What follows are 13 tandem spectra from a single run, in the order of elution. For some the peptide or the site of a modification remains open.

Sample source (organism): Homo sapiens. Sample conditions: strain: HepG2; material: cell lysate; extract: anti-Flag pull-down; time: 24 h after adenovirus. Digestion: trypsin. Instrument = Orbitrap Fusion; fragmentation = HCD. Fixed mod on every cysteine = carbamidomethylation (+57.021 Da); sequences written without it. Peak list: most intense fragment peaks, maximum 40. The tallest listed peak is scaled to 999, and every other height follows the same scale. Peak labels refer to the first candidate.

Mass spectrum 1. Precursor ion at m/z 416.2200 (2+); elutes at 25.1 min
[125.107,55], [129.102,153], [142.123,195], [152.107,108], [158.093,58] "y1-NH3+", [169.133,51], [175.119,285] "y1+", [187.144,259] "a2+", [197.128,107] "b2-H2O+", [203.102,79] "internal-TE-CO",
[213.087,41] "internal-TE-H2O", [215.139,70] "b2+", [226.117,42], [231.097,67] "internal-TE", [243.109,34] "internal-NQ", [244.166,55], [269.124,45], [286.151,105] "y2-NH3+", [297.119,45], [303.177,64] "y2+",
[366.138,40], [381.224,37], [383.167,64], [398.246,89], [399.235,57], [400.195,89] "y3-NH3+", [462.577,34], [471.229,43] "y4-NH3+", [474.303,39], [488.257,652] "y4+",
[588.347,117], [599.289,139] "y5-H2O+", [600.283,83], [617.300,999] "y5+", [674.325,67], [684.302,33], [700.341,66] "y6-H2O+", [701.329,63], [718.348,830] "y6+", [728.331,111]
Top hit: LTEANQR
Probability: 0.98
Precursor mass error: +1.0 ppm
Stretches of unproven order: A4-N5

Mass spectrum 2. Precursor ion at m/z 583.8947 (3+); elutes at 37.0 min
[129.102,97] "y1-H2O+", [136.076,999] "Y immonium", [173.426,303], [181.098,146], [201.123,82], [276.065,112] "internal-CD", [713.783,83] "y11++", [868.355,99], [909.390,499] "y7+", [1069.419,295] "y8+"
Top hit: YCDLECSHTCNYK
Probability: 0.90
Precursor mass error: +1.7 ppm
Stretches of unproven order: Y1-C2, D3-E5, S7-K13

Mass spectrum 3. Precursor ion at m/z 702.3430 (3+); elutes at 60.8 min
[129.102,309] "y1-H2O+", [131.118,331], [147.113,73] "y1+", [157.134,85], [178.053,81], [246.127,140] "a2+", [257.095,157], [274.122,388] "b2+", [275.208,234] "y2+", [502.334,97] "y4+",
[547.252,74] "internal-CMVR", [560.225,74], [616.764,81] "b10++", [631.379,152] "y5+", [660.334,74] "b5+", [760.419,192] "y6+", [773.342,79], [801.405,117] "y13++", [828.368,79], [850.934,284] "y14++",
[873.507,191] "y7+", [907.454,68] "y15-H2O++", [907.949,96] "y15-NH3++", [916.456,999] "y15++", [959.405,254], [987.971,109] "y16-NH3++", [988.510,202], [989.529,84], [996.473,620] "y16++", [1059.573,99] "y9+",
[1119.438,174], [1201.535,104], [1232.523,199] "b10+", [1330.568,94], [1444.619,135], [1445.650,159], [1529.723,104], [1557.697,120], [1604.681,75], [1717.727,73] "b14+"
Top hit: LCMVRPCEADLEENIKK
Probability: 0.99
Precursor mass error: -2.1 ppm
Stretches of unproven order: P6-E8, A9-D10

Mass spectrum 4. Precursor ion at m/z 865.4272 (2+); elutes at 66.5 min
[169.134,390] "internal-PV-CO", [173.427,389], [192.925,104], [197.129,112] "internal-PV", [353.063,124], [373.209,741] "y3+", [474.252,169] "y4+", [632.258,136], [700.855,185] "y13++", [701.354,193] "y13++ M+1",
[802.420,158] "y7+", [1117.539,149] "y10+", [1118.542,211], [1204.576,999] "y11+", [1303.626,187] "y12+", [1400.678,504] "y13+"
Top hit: ESLPVSGEESQLTPEK
Probability: 0.90
Precursor mass error: -1.1 ppm
Stretches of unproven order: E1-L3, G7-E9, S10-L12, P14-K16

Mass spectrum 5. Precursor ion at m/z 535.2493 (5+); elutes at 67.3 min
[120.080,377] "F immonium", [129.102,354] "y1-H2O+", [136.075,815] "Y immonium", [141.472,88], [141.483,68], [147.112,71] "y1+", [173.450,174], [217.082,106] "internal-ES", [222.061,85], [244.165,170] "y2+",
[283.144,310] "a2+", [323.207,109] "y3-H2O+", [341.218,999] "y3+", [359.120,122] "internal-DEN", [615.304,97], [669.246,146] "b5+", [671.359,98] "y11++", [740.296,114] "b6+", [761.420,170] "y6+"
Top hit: YFDENAAEDFEKHESVEYKPPK
Probability: 0.90
Precursor mass error: +0.9 ppm
Stretches of unproven order: Y1-N5, A7-E11, K12-V16, E17-K19

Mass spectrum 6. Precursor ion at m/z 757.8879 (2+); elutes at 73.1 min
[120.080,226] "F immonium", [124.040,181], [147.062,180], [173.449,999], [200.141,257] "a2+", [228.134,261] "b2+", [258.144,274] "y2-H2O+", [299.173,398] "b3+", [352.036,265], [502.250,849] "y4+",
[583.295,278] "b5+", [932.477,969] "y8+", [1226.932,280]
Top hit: NIAFHPVSFPEEK
Probability: 0.90
Precursor mass error: +3.1 ppm
Stretches of unproven order: N1-I2, F4-H5, P6-F9, P10-K13

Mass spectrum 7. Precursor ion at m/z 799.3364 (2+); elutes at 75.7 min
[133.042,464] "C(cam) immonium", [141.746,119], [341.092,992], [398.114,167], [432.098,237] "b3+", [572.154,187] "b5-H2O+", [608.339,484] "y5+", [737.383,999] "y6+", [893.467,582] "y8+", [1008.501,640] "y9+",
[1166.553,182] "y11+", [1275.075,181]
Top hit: (-17.03)-QCCGTDGVEANYIK
Probability: 0.90
Precursor mass error: +2.1 ppm
Stretches of unproven order: Q1-C3, G4-T5, G7-V8, A10-K14

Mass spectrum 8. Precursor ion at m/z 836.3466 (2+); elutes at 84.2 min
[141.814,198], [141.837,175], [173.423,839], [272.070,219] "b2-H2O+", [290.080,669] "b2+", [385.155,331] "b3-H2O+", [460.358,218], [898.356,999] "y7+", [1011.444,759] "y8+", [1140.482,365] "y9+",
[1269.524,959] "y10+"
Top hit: ECIEEICDFEEAK
Probability: 0.90
Precursor mass error: -1.0 ppm
Stretches of unproven order: E1-C2, C7-K13

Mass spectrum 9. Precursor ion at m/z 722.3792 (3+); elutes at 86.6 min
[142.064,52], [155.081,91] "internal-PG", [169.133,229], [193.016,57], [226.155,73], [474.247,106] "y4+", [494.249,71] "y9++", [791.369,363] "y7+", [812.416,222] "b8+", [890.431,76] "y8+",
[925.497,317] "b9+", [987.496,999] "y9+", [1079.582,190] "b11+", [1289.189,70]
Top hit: KIDTEAPGLPGVPVTTDAMPR
Probability: 0.90
Precursor mass error: -1.9 ppm
Stretches of unproven order: K1-G8, P10-G11, T15-D17, A18-R21

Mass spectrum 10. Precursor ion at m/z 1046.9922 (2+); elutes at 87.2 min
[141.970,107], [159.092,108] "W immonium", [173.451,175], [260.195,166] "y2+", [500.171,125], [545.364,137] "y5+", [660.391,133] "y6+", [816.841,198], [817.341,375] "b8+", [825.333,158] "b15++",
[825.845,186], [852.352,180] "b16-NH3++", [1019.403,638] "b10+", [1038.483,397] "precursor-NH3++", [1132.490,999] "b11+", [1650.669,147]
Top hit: RGTGQSDDSDIWDDTALIK
Probability: 0.90
Precursor mass error: -0.5 ppm
Stretches of unproven order: R1-D8, S9-D10, W12-D13, A16-L17, I18-K19

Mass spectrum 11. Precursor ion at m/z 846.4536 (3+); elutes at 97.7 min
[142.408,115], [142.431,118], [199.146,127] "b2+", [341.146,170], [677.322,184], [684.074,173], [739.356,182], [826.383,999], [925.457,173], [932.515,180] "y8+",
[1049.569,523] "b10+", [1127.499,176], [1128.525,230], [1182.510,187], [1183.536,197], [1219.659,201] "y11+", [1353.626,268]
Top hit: VVVTVHGEIDPATGMVMNLADLKK
Probability: 0.60
Lower-ranked matches: anything else 0.40

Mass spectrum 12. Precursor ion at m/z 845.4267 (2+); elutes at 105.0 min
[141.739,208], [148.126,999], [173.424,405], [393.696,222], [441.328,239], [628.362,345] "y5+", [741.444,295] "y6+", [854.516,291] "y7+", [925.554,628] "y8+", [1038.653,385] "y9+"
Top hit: GCDDGFIALLPMKPR
Probability: 0.90
Precursor mass error: +0.6 ppm
Stretches of unproven order: G1-F6, P11-R15

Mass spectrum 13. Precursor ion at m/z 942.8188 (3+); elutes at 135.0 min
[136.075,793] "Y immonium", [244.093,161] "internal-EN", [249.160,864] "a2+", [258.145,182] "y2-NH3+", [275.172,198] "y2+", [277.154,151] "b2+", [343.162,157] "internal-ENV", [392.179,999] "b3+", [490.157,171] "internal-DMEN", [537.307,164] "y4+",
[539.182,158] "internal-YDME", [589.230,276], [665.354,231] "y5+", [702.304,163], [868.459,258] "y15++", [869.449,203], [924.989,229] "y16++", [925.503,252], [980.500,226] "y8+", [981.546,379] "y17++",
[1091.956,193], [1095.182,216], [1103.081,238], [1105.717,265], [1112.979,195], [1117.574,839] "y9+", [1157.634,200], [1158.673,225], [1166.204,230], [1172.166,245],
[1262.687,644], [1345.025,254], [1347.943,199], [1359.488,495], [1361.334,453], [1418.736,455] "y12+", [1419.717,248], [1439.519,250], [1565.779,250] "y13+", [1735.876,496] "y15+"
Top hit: IYDMENVLLGLFSTIHDSIQYVQK
Probability: 0.99
Precursor mass error: +1.3 ppm
Stretches of unproven order: I1-Y2, M4-V7, G10-L11, S13-I15, D17-I19, Y21-V22, Q23-K24